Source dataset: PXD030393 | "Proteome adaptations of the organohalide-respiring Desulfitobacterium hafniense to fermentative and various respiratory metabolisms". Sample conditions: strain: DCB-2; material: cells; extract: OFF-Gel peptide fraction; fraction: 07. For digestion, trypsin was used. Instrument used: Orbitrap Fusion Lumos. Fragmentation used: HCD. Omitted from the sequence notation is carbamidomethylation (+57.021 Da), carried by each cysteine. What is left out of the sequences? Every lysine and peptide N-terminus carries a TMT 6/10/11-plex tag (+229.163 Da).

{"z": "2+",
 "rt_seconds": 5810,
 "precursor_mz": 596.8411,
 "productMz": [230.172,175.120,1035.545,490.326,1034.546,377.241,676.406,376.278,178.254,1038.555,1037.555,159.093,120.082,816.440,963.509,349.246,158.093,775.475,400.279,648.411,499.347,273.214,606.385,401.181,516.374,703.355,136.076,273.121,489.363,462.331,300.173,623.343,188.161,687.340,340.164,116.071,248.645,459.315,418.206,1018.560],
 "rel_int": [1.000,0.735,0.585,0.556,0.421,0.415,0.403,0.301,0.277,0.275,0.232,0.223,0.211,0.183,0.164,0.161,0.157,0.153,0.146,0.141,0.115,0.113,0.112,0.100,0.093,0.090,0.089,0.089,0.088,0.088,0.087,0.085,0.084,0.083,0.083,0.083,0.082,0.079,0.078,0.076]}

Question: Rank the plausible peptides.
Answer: FLWVQDR
Est. probability: 0.99

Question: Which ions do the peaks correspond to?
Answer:
120.082	immonium F
158.093	y1-NH3+
159.093	immonium W
175.120	y1+
230.172	intact tag
273.121	y2-NH3+
300.173	internal LW
349.246	a1+
377.241	b1+
401.181	y3-NH3+
418.206	y3+
462.331	a2+
490.326	b2+
648.411	a3+
676.406	b3+
703.355	y5+
775.475	b4+
816.440	y6+
1018.560	b6+

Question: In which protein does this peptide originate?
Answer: Gamma-glutamyltransferase (Dhaf_3867, B8FS95), residues 468 to 474.